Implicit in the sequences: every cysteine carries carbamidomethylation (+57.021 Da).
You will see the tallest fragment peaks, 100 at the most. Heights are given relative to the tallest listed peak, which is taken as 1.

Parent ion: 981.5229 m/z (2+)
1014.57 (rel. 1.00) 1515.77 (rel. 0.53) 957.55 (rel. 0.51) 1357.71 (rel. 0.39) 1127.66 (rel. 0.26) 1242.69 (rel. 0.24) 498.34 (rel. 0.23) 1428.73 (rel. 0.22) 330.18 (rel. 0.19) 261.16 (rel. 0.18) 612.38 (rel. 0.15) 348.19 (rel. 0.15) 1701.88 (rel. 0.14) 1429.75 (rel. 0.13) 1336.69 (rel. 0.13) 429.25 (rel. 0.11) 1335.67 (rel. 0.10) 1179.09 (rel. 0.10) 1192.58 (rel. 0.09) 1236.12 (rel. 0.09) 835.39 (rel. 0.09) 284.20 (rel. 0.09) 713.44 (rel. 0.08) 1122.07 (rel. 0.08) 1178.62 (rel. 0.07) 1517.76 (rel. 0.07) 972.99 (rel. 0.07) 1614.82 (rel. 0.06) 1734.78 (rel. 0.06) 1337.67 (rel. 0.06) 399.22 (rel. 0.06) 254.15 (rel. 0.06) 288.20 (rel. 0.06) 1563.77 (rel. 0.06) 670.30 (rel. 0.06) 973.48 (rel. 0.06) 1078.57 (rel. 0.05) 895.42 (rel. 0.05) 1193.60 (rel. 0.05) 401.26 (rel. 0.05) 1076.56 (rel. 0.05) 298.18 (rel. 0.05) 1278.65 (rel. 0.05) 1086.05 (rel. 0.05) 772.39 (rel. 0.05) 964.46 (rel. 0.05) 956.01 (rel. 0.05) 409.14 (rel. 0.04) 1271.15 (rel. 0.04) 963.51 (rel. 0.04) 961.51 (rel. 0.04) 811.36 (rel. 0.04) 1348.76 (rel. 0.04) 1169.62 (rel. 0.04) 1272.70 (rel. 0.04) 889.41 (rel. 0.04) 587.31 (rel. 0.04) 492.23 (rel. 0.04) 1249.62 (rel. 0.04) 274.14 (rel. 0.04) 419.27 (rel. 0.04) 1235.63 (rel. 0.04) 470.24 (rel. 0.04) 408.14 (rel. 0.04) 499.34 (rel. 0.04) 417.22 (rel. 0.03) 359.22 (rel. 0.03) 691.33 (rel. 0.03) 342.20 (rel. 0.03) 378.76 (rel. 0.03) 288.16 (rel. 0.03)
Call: LFSVSADDLGPFTNPLLR
Reliability: 99%
Chemical formula: C90H140N22O27
Theoretical neutral mass: 1961.0258 Da
Precursor mass error: +2.8 ppm
Explained intensity: 63%
Bond coverage: 13 of 17
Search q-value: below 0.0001
From protein: N-acetyltransferase domain-containing protein (MXAN_1267, Q1DCU9)
Protein positions: 146-163
Taxon: Myxococcus xanthus
Order taken from the database: L1-F2, P11-F12, P15-L16, L17-R18
Fragment matches: 261.16 b2, 274.14 internal SVS, 288.20 y2, 330.18 b3-H2O, 348.19 b3, 429.25 b4-H2O, 498.34 y4, 587.31 b6-H2O, 612.38 y5, 713.44 y6, 835.39 b8, 957.55 y8, 972.99 precursor-NH3++, 1014.57 y9, 1127.66 y10, 1242.69 y11, 1249.62 b12, 1357.71 y12, 1428.73 y13, 1515.77 y14, 1701.88 y16

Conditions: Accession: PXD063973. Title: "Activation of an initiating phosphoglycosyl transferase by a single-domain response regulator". The origin of the sample is Myxococcus xanthus DK 1622. Conditions of this sample: strain: DK1622 background; material: cells. Digestion: trypsin. The mass spectrometer used was Orbitrap Exploris 480, with HCD as the fragmentation method.